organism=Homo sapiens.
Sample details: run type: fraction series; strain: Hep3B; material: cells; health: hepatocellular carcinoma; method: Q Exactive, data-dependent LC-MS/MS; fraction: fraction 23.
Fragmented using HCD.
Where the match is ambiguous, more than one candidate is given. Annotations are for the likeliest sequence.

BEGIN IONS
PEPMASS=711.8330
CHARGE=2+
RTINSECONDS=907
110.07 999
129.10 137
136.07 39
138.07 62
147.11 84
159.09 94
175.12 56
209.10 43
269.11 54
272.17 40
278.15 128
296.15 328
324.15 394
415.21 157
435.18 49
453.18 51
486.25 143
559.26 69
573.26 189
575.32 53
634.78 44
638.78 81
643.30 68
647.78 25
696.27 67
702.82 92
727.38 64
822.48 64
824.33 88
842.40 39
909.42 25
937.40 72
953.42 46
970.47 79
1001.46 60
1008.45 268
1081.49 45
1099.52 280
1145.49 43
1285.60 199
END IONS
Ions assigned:
110.07	Imm-H
129.10	y1-H2O
147.11	y1
159.09	Imm-W
209.10	internal AH
269.11	internal HM
278.15	y2
296.15	a2
324.15	b2
415.21	y3
435.18	b3-H2O
453.18	b3
486.25	y4
573.26	b9^2
634.78	y10-NH3^2
638.78	b10^2
643.30	y10^2
696.27	b5
702.82	parent-H2O^2
727.38	y6
824.33	b6
842.40	y7
909.42	a7
937.40	b7
970.47	y8
1008.45	b8
1081.49	y9-H2O
1099.52	y9
1285.60	y10
Peptide matches:
* HWEQDQIAHMK (99%)
Modified residues: none
Formula: C62H91N19O18S
Calculated mass: 1421.6510 Da
Precursor mass error: +0.3 ppm
From protein: ATP-binding cassette sub-family F member 2 (ABCF2, Q9UG63)
Residues: 329-339
Protein's organism: Homo sapiens
Precursor neutral mass: 1421.651 Da
Order taken from the database: none